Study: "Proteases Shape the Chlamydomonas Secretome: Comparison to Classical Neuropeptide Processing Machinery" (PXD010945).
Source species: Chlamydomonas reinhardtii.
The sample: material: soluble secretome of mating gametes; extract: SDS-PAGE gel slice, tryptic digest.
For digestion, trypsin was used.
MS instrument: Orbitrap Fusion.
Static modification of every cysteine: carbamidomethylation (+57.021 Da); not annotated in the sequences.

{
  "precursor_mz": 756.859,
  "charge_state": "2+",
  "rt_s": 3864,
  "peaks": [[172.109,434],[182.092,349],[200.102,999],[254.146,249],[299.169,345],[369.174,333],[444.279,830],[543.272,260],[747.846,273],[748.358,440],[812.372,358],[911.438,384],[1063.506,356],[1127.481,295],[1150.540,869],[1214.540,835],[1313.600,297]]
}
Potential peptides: {"QAVSSEVNM[+15.9949]YVNR": "90%"}
Calculated monoisotopic mass: 1511.7038 Da | Explained intensity: 74% | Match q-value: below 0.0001 | Protein: Corrinoid adenosyltransferase MMAB (CHLRE_01g005850v5, A0A2K3E513) | Neutral mass: 1511.703 Da | Order taken from the database: Q1-A2, S4-E6, N8-R13
Assigned peaks: 172.11 = a2 | 182.09 = b2-18 | 200.10 = b2 | 299.17 = b3 | 369.17 = b4-17 | 747.85 = parent-18^2 | 812.37 = y6 | 911.44 = y7 | 1063.51 = y9-64 | 1150.54 = y10-64 | 1214.54 = y10 | 1313.60 = y11